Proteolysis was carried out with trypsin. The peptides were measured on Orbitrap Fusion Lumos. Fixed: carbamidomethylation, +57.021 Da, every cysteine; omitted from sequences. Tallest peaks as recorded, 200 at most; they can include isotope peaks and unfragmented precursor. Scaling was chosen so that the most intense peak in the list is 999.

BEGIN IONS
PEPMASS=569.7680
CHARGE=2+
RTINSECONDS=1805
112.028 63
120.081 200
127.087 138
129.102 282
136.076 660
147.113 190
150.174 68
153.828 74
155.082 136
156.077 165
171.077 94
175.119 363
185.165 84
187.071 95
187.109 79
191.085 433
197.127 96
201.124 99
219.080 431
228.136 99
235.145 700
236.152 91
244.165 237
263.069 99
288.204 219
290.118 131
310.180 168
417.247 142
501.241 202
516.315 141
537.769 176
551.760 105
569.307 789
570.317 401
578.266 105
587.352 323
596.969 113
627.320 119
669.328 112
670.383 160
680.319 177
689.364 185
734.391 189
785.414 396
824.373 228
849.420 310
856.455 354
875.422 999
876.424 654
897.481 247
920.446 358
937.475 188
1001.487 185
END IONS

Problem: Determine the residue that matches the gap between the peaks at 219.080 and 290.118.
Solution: The residue matching the gap of 71.038 is alanine (A), residue mass 71.037.

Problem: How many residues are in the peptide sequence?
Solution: Length: 10 residues.

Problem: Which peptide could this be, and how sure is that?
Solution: M(ox)AADM(ox)AVELR
Posterior probability: 99%

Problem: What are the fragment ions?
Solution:
155.082: b2-CH4SO
175.119: y1
191.085: a2
219.080: b2
288.204: y2
290.118: b3
417.247: y3
516.315: y4
537.769: parent-CH4SO++
587.352: y5
734.391: y6
785.414: y7-CH4SO
849.420: y7
856.455: y8-CH4SO
920.446: y8

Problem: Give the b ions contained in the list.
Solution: b2 and b3.

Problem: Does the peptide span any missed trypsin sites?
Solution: Count: 0.